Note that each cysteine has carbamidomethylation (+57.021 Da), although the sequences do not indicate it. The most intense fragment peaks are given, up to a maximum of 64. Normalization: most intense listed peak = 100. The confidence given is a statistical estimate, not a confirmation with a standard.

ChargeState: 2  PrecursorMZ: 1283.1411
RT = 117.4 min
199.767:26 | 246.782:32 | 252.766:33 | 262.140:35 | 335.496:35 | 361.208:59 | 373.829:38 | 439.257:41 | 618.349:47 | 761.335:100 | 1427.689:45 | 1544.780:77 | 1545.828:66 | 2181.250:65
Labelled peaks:
262.14,y2+
361.21,y3+
618.35,y6+
1544.78,y15+
761.34,b7+
439.26,int(PLLD)
Putative peptide: [+42.0106]-TSTSENVLFGM[+15.9949]GNPLLDISAVVDK
Certainty: tentative, 60%
Measured neutral mass: 2564.268 Da

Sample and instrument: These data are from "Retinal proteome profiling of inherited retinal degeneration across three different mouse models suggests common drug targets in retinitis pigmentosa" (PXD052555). This one is from Mus musculus. Recorded for this sample: material: retina; genotype: Pde6b rd10 homozygous; health: retinitis pigmentosa model; time: postnatal day 38; setting: dark rearing to postnatal day 28, then cyclic light rearing for 9 days; sex: male. The enzyme used for digestion was trypsin. These are HCD spectra acquired on Q Exactive.